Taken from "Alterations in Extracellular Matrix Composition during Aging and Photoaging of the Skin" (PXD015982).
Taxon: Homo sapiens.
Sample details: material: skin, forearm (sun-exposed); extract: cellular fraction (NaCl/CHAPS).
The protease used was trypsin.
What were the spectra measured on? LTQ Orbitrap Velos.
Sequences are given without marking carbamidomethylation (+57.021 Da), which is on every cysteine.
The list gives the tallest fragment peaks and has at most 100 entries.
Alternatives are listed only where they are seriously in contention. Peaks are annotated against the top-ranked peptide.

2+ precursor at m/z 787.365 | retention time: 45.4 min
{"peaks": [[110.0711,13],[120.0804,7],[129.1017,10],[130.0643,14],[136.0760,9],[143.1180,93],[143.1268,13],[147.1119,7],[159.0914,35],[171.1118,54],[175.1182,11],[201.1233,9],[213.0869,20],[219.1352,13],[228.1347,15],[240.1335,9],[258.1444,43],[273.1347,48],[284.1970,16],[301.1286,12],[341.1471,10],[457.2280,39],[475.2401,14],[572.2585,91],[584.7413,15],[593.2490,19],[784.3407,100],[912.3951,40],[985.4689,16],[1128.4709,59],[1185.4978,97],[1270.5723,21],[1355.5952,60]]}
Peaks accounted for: 143.1180 = internal-GL-CO, 159.0914 = immonium W, 171.1118 = internal-GL, 201.1233 = y2-H2O, 213.0869 = internal-DP, 219.1352 = y2, 228.1347 = internal-GLG, 258.1444 = y3-H2O, 273.1347 = a2, 284.1970 = internal-LGL, 301.1286 = b2, 341.1471 = internal-PDQ, 457.2280 = b3, 572.2585 = b4, 584.7413 = b10-NH3²⁺, 593.2490 = b10²⁺, 784.3407 = b6, 912.3951 = b7, 1128.4709 = b9, 1185.4978 = b10, 1355.5952 = b12
Top hit: NWRDPDQTDGLGLS
Reliability: 99%
Not ruled out: -
Molecular formula: C66H100N20O25
Monoisotopic mass: 1572.7168 Da
Cleavages seen: 8 of 13
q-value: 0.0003
Protein: Gelsolin (GSN, P06396)
Residues: 395-408
Taxon: Homo sapiens
Residues whose order the peaks leave open: N1-W2, P5-D6, T8-D9, L11-G12, L13-S14